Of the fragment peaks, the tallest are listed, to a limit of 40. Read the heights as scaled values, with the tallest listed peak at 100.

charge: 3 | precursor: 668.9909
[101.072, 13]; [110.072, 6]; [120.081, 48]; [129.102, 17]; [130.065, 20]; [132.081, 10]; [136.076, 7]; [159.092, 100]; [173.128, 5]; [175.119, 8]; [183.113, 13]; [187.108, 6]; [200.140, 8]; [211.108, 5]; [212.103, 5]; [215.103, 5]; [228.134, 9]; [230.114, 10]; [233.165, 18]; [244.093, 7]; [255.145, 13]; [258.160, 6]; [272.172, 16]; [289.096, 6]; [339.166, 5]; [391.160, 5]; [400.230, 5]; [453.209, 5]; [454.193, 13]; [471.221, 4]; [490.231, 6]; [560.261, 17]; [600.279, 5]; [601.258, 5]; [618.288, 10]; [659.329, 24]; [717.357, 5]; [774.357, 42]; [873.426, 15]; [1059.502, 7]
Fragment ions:
175.12 → y1+ +R
272.17 → y2+ +P
400.23 → y3+ +Q
560.26 → y4+ +C[+57.0215]
659.33 → y5+ +V
774.36 → y6+ +D
873.43 → y7+ +V
1059.50 → y8+ +W
228.13 → b2+ +QV
471.22 → b4+ +QD
618.29 → b5+ +F
717.36 → b6+ +V
255.15 → y2-NH3+
211.11 → b2-NH3+
339.17 → b3-NH3+
453.21 → b4-H2O+
454.19 → b4-NH3+
600.28 → b5-H2O+
601.26 → b5-NH3+
101.07 → a1+
200.14 → a2+
187.11 → internal VD-CO
212.10 → internal TQ-H2O
215.10 → internal VD
230.11 → internal TQ
244.09 → internal QD
289.10 → internal C[+57.0215]Q
391.16 → internal QDF
490.23 → internal VQDF
120.08 → immonium F
159.09 → immonium W
Likeliest peptide: QVQDFVTQWVDVC[+57.0215]QPR 0.99
Chemical formula: C88H133N25O27S
Theoretical neutral mass: 2003.9523 Da
Precursor mass error: -0.7 ppm
Cleavages seen: 12 of 15
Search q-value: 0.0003

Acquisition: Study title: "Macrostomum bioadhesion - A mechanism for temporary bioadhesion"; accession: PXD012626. The sample under study is from Macrostomum lignano. The sample: strain: DV1. Protein cleavage by trypsin. Measured on Q Exactive (HCD).